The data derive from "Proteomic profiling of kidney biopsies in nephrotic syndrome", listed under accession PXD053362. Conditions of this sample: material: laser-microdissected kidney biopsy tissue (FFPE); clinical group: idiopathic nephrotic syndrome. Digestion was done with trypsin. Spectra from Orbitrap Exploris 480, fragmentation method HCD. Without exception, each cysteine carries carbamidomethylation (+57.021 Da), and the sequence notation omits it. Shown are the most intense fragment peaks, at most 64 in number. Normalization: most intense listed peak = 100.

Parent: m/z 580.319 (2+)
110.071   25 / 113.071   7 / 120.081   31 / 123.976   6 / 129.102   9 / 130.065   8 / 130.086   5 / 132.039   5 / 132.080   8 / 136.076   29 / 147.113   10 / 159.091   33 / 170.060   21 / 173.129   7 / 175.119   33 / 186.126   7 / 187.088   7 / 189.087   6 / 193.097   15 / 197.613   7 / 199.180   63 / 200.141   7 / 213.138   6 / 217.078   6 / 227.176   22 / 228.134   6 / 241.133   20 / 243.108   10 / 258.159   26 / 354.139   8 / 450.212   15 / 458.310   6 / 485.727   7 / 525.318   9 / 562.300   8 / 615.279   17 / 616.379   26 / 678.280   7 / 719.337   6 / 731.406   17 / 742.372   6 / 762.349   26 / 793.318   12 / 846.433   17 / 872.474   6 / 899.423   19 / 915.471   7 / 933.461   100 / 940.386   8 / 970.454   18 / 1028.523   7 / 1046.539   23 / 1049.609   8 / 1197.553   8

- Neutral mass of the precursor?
  Neutral mass: 1158.623 Da; formula: (m/z − 1.00728) × 2.

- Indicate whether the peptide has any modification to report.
  No modifications to list.

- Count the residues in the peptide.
  A total of 11 residues.

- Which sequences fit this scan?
  * ILSDDGTVALR	firm

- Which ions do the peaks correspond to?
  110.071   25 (?) / 113.071   7 (?) / 120.081   31 (?) / 123.976   6 (?) / 129.102   9 (?) / 130.065   8 (?) / 130.086   5 (?) / 132.039   5 (?) / 132.080   8 (?) / 136.076   29 (?) / 147.113   10 (?) / 159.091   33 (?) / 170.060   21 (?) / 173.129   7 (?) / 175.119   33 (y1) / 186.126   7 (?) / 187.088   7 (?) / 189.087   6 (?) / 193.097   15 (?) / 197.613   7 (?) / 199.180   63 (a2) / 200.141   7 (?) / 213.138   6 (?) / 217.078   6 (?) / 227.176   22 (b2) / 228.134   6 (?) / 241.133   20 (?) / 243.108   10 (?) / 258.159   26 (?) / 354.139   8 (?) / 450.212   15 (?) / 458.310   6 (y4) / 485.727   7 (?) / 525.318   9 (?) / 562.300   8 (?) / 615.279   17 (?) / 616.379   26 (y6) / 678.280   7 (?) / 719.337   6 (?) / 731.406   17 (y7) / 742.372   6 (?) / 762.349   26 (?) / 793.318   12 (?) / 846.433   17 (y8) / 872.474   6 (?) / 899.423   19 (?) / 915.471   7 (?) / 933.461   100 (y9) / 940.386   8 (?) / 970.454   18 (?) / 1028.523   7 (?) / 1046.539   23 (y10) / 1049.609   8 (?) / 1197.553   8 (?)

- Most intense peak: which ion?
  Identity of m/z 933.461: y9 - the last 9 residues (SDDGTVALR), charge 1+.